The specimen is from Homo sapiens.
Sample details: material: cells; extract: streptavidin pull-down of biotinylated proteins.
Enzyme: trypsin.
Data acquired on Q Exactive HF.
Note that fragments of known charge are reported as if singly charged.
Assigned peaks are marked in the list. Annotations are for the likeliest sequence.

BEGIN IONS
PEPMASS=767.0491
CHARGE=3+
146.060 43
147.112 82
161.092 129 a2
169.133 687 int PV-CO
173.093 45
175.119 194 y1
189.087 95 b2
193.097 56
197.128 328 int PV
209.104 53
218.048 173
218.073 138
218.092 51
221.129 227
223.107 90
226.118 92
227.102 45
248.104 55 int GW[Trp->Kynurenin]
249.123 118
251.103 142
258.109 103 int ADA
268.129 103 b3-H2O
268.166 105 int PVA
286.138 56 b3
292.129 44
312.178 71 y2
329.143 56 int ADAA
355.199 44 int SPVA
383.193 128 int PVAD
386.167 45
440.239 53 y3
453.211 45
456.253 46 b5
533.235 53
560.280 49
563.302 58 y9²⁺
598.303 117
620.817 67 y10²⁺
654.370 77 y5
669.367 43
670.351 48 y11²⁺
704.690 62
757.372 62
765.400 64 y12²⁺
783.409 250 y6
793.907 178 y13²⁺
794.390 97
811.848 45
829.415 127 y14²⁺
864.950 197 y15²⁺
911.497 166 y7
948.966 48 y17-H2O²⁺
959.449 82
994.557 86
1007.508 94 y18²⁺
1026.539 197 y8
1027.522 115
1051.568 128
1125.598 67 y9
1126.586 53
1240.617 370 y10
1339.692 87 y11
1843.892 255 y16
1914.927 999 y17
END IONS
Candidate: TSPVADAAGW[Trp->Kynurenin]VDVDKETLQHR
Reliability: high, 85%
Modifications: oxidation to kynurenine on W10; Elemental formula: C98H155N29O35; Intensity explained: 69%; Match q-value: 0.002; Protein match: Sulfide:quinone oxidoreductase, mitochondrial (SQOR, Q9Y6N5); Organism: Homo sapiens; Order not shown by the fragments: T1-S2, T17-L18